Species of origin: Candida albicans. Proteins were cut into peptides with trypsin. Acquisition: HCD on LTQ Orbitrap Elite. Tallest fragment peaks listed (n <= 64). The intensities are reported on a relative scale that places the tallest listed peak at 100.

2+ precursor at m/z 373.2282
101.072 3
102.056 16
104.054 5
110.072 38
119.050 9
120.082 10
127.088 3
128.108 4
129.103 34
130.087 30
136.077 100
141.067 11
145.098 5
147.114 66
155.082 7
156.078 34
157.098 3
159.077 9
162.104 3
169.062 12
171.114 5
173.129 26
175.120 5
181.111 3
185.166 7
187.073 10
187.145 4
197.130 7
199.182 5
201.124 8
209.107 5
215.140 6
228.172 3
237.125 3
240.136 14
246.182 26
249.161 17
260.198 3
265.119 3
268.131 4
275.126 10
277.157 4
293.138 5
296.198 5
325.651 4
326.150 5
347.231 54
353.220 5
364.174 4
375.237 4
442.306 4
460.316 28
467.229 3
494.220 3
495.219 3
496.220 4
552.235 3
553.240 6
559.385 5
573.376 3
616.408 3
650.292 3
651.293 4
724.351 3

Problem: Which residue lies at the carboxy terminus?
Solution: Lysine, K.

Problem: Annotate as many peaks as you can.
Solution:
- 147.114: y1 +K
- 246.182: y2 +V
- 347.231: y3 +T
- 460.316: y4 +I
- 559.385: y5 +V
- 616.408: y6 +G
- 187.073: b2 +EG
- 129.103: y1-H2O
- 130.087: y1-NH3
- 228.172: y2-H2O
- 442.306: y4-H2O
- 169.062: b2-H2O
- 268.131: b3-H2O
- 102.056: a1
- 159.077: a2

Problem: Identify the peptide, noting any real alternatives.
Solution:
1. EGVITVK, firm

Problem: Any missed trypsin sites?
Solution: No site was missed.

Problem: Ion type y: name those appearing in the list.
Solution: y1, y2, y3, y4, y5 and y6.

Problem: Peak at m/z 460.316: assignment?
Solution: m/z 460.316, ion y4, the last 4 residues (ITVK), charge 1+.

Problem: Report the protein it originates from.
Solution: Heat shock protein 60, mitochondrial (HSP60, O74261), residues 188 to 194.